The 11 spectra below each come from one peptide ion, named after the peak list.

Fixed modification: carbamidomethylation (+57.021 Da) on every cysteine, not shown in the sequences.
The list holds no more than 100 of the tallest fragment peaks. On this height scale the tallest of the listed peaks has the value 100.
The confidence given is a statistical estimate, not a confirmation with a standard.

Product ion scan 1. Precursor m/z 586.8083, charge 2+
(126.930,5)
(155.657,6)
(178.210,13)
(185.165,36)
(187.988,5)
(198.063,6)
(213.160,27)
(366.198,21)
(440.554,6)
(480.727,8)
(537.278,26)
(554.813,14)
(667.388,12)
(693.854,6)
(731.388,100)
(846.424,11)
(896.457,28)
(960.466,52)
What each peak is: 185.165 a2, 213.160 b2, 366.198 y6++, 480.727 y8++, 537.278 y9++, 554.813 prec-CH4SO++, 667.388 y6-CH4SO, 731.388 y6, 846.424 y7, 896.457 y8-CH4SO, 960.466 y8
Likeliest peptide: VLNDPSRPM[+15.9949]K
Match confidence: 90%
Share of listed intensity explained: 88%

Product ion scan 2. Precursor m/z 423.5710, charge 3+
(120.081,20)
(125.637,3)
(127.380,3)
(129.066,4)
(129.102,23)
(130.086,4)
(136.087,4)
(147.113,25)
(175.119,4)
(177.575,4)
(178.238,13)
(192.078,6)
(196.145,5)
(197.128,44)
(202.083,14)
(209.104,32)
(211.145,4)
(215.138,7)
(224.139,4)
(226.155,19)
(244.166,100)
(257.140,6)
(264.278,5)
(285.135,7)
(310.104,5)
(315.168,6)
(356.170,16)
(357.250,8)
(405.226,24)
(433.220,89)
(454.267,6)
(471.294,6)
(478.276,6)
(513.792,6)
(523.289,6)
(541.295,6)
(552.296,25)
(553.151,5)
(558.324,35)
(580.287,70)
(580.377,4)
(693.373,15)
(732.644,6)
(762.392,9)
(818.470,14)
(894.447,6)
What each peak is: 120.081 imm. F, 129.102 y1-H2O, 130.086 y1-NH3, 147.113 y1, 202.083 int. SN, 209.104 int. AH, 211.145 int. LP, 215.138 a2, 226.155 y2-H2O, 244.166 y2, 257.140 int. HF-CO, 285.135 int. HF, 315.168 int. LSN, 356.170 int. AHF, 357.250 y3, 433.220 b4-H2O, 454.267 y4-NH3, 471.294 y4, 478.276 y8++, 513.792 y9++, 541.295 y5-NH3, 558.324 y5, 580.287 b5-H2O, 693.373 b6-H2O, 818.470 y7, 894.447 b8-H2O
Likeliest peptide: ELAHFLSNLPK
Match confidence: 99%
Share of listed intensity explained: 75%

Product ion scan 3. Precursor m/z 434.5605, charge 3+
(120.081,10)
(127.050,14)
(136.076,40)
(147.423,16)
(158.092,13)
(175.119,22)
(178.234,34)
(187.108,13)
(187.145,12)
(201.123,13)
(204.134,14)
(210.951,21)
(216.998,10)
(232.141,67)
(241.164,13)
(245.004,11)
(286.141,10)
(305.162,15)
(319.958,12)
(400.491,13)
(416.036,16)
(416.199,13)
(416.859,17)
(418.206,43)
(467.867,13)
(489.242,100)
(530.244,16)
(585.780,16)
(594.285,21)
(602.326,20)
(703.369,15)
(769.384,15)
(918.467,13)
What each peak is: 158.092 y1-NH3, 175.119 y1, 201.123 int. VT, 232.141 y2, 286.141 b3, 418.206 y4, 489.242 y5, 602.326 y6, 703.369 y7
Likeliest peptide: GDLVDVTLAADGR
Match confidence: 99%
Share of listed intensity explained: 44%

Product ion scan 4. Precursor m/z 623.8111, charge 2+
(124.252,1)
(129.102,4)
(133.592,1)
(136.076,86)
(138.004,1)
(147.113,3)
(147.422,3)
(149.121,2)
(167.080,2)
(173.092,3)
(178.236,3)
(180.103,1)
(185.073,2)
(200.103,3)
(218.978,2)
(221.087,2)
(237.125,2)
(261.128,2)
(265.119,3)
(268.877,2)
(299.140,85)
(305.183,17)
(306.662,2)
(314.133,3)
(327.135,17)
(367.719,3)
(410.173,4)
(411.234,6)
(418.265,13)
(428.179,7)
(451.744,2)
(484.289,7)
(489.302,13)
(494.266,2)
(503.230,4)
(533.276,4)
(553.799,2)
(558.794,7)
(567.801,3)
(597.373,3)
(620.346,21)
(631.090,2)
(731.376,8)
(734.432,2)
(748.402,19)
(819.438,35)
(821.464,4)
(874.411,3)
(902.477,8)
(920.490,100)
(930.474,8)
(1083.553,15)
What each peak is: 129.102 y1-H2O, 136.076 imm. Y, 147.113 y1, 173.092 int. TA, 200.103 int. AQ, 237.125 int. YT-CO, 265.119 int. YT, 299.140 a2, 305.183 y3, 327.135 b2, 410.173 b3-H2O, 418.265 y4, 428.179 b3, 451.744 y9-H2O++, 489.302 y5, 533.276 y10-H2O++, 620.346 y6, 731.376 y7-NH3, 748.402 y7, 819.438 y8, 902.477 y9-H2O, 920.490 y9, 1083.553 y10
Likeliest peptide: YYTAQMALGTK
Match confidence: 99%
Share of listed intensity explained: 85%

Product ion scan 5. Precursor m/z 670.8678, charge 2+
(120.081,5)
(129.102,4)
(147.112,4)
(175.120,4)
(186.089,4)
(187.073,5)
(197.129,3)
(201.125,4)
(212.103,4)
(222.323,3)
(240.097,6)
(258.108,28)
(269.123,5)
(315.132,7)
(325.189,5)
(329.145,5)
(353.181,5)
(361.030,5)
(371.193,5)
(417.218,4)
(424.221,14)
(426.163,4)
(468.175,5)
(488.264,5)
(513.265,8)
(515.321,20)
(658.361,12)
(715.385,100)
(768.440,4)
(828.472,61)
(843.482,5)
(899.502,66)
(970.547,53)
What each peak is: 175.120 y1, 186.089 int. AGG, 187.073 b2, 240.097 b3-H2O, 258.108 b3, 353.181 b4-H2O, 371.193 b4, 417.218 y5, 424.221 b5-H2O, 488.264 y6, 513.265 b6, 658.361 y8, 715.385 y9, 828.472 y10, 899.502 y11, 970.547 y12
Likeliest peptide: EGALAALGGLAGGGAR
Match confidence: 99%
Share of listed intensity explained: 81%

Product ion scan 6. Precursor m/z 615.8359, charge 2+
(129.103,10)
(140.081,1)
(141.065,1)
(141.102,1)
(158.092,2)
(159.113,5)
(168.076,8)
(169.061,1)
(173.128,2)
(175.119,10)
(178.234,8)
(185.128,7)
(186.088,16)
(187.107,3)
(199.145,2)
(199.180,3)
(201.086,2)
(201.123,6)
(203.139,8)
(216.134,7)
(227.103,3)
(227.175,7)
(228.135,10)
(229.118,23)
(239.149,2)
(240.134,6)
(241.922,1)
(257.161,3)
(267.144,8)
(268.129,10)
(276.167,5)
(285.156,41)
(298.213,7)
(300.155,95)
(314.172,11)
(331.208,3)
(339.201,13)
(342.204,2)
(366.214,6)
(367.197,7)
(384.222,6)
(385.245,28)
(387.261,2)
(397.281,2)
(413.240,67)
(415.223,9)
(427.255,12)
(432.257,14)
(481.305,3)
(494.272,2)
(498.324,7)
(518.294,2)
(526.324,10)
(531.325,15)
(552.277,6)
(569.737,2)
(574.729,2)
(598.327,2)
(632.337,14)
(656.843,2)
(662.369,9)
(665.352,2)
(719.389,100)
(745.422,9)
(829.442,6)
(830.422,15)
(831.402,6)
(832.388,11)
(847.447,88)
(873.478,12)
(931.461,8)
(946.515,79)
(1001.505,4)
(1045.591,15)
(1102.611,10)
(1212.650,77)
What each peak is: 158.092 a2, 168.076 b2-H2O, 169.061 b2-NH3, 173.128 int. VT-CO, 175.119 y1, 186.088 b2, 199.145 int. VV, 201.123 int. VT, 228.135 int. VQ, 257.161 a3, 267.144 b3-H2O, 268.129 b3-NH3, 285.156 b3, 331.208 y3, 366.214 b4-H2O, 367.197 b4-NH3, 384.222 b4, 432.257 y4, 494.272 b5-H2O, 531.325 y5, 552.277 b6-NH3, 662.369 y6, 719.389 y7, 829.442 y8-H2O, 830.422 y8-NH3, 847.447 y8, 946.515 y9, 1045.591 y10, 1102.611 y11
Likeliest peptide: QGVVQGMVTGVR
Match confidence: 99%
Share of listed intensity explained: 49%

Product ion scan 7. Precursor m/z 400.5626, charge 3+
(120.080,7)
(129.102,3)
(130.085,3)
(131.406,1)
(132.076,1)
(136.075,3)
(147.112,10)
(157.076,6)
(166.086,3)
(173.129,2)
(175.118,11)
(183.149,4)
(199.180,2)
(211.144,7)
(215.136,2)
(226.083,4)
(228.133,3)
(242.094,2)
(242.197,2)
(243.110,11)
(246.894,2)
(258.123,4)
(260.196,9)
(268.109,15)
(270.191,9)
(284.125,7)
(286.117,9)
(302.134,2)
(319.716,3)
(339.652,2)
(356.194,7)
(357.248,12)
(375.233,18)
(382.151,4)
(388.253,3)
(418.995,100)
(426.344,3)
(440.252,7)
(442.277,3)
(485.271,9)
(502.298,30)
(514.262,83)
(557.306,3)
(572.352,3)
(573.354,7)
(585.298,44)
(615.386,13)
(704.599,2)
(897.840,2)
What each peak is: 129.102 y1-H2O, 130.085 y1-NH3, 147.112 y1, 228.133 int. LN, 242.197 a2, 243.110 int. NQ, 260.196 y2, 270.191 b2, 356.194 int. LNQ, 388.253 y3, 485.271 y4-NH3, 502.298 y4, 514.262 b4, 557.306 a5, 585.298 b5, 615.386 y5
Likeliest peptide: RLEDALNQLK
Match confidence: 99%
Share of listed intensity explained: 48%

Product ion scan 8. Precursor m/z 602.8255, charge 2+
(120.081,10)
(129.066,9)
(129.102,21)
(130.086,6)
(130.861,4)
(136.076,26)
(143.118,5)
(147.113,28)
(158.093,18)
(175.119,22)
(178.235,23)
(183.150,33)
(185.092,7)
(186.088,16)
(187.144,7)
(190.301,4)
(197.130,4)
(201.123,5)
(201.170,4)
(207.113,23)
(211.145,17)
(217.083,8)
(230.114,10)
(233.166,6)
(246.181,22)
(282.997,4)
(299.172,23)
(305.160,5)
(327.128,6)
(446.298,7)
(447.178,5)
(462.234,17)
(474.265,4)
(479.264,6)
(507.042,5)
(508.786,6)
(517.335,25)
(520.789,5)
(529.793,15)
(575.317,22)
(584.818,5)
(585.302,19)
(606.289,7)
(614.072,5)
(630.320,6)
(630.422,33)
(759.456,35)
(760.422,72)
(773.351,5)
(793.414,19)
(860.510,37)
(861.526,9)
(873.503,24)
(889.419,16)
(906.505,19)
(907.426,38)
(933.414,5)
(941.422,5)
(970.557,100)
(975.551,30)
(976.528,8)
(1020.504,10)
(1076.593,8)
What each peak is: 129.066 b2, 129.102 y1-H2O, 130.086 y1-NH3, 147.113 y1, 230.114 b3, 246.181 y2, 327.128 b4-H2O, 446.298 y4, 479.264 y9-H2O++, 517.335 y5, 529.793 y10-H2O++, 630.422 y6, 759.456 y7, 860.510 y8, 1076.593 y10
Likeliest peptide: GATDTELASIVK
Match confidence: 99%
Share of listed intensity explained: 26%

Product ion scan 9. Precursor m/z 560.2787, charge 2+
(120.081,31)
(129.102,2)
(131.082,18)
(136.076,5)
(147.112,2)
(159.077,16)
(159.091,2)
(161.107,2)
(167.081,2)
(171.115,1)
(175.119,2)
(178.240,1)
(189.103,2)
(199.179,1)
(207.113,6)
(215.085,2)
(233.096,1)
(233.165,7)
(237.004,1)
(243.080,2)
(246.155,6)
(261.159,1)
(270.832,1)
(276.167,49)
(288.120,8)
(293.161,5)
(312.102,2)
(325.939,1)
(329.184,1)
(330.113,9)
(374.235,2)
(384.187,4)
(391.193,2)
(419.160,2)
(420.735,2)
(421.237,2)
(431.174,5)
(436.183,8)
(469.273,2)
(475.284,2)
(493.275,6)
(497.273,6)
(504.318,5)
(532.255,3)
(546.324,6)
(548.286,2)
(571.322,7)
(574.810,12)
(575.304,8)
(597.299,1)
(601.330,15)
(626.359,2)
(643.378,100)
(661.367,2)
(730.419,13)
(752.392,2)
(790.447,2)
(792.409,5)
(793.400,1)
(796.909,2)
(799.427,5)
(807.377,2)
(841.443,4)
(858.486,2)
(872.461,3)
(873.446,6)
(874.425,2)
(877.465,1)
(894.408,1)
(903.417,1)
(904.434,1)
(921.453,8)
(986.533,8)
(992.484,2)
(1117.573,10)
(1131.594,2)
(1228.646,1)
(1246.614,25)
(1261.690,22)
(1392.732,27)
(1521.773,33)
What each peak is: 120.081 imm. F, 129.102 y1-H2O, 147.112 y1, 215.085 a2, 243.080 b2, 312.102 b3-H2O, 329.184 int. TNL, 330.113 b3, 374.235 y3, 384.187 int. PATN, 475.284 y4, 497.273 int. PATNL, 546.324 y5, 626.359 y6-NH3, 643.378 y6, 790.447 y7, 877.465 y8
Likeliest peptide: [-17.0265]-QMSFPATNLK
Match confidence: 99%
Share of listed intensity explained: 30%

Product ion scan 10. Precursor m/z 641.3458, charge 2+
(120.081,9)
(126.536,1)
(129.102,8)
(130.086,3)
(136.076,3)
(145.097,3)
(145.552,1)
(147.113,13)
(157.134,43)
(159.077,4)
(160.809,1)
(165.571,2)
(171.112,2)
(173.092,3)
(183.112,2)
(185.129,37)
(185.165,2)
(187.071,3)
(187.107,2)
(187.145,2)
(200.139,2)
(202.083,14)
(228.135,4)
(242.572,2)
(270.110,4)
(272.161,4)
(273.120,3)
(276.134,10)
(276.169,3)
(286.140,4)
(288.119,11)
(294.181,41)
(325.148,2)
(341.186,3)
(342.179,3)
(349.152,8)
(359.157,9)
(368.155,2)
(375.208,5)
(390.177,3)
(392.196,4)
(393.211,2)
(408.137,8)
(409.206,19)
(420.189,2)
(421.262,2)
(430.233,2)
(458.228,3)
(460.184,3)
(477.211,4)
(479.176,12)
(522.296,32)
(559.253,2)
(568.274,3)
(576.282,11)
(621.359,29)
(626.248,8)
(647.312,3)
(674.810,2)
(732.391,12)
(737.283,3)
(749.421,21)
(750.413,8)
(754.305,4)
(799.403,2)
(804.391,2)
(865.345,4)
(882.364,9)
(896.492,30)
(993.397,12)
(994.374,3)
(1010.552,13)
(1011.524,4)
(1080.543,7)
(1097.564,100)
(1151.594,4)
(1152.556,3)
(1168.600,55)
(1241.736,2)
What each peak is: 120.081 imm. F, 129.102 y1-H2O, 130.086 y1-NH3, 147.113 y1, 157.134 a2, 159.077 int. AS, 185.129 b2, 200.139 int. QV-CO, 202.083 int. SN, 228.135 int. QV, 272.161 b3, 273.120 int. ASN, 276.134 int. FQ, 276.169 y2-H2O, 294.181 y2, 349.152 int. SNF, 390.177 int. NFQ, 409.206 y3, 420.189 int. ASNF, 477.211 int. SNFQ, 522.296 y4, 621.359 y5, 732.391 y6-NH3, 749.421 y6, 896.492 y7, 1080.543 y9-NH3, 1097.564 y9, 1168.600 y10
Likeliest peptide: IASNFQVLDFK
Match confidence: 99%
Share of listed intensity explained: 71%

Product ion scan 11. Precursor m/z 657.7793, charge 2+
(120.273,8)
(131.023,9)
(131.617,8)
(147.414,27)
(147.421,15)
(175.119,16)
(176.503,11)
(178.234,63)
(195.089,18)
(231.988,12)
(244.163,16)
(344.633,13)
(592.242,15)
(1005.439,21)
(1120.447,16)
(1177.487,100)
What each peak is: 175.119 y1, 195.089 b2, 1005.439 y7, 1120.447 y8, 1177.487 y9
Likeliest peptide: HGDFYNYQDR
Match confidence: 90%
Share of listed intensity explained: 46%

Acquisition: Species in the dataset: Spodoptera frugiperda and Trichoplusia ni. Cleavage enzyme: trypsin. Multiply charged fragments may be listed at their singly charged m/z, since the data were charge-deconvoluted.